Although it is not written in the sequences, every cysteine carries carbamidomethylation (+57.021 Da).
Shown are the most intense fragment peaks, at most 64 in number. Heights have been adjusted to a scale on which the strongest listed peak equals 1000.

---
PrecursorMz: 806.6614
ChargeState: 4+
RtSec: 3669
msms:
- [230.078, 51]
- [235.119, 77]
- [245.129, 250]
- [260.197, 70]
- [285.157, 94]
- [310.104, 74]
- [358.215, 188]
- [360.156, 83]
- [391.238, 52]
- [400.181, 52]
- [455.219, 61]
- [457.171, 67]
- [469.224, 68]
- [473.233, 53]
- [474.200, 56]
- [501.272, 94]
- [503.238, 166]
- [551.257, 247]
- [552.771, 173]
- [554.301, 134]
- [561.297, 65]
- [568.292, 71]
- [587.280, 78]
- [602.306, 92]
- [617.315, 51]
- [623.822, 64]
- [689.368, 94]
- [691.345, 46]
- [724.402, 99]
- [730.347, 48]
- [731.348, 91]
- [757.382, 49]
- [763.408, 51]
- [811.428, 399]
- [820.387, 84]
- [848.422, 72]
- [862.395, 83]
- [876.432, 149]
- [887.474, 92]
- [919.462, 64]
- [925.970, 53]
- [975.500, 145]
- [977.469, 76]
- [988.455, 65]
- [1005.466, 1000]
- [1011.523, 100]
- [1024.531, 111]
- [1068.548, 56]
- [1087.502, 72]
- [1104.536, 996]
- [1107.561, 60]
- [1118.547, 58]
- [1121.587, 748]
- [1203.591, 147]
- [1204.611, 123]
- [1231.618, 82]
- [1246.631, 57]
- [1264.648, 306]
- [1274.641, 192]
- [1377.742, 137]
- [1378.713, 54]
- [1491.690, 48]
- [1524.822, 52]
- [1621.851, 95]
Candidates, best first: {"NAVEHPDIEVVAVNDPFIE(+14.02)PHYAVYMLK": "90%"}
Molecular formula: C149H223N35O43S
Calculated monoisotopic mass: 3222.6060 Da
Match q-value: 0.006
Protein match: Glyceraldehyde-3-phosphate dehydrogenase (FUG_LOCUS356247, A0A2H3FL45)
Neutral mass: 3222.616 Da
Matched peaks: 1005.466 (b9+), 1104.536 (b10+), 1121.587 (y9+), 811.428 (y13++), 1264.648 (y10+), 245.129 (int. PF), 551.257 (b5+), 1274.641 (b12+), 358.215 (int. PFI), 552.771 (b10++), 503.238 (b9++), 876.432 (b8+), 975.500 (y16++), 1377.742 (y11+), 554.301 (y4+), 1024.531 (y8+), 724.402 (y6+), 1621.851 (y13+), 285.157 (b3+), 689.368 (y11++), 501.272 (int. PFIE(+14.02)), 602.306 (b11++), 887.474 (y7+), 360.156 (int. DPF), 235.119 (int. HP), 977.469 (a9+), 1087.502 (b10-NH3+), 568.292 (int. PHYAV), 260.197 (y2+), 469.224 (int. PHYA), 561.297 (y9++), 623.822 (y10-H2O++), 455.219 (int. PDIE), 1246.631 (y10-H2O+), 474.200 (int. NDPF), 925.970 (y15++), 400.181 (int. AVND), 391.238 (y3+), 230.078 (int. ND)

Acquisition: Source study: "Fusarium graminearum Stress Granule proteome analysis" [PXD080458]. The sample comes from Fusarium graminearum. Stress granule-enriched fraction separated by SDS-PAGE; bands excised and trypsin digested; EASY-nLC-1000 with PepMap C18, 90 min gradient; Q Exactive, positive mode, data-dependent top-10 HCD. Conditions of this sample: extract: stress granule-enriched fraction. The proteins were cleaved with trypsin. These spectra were measured on Q Exactive.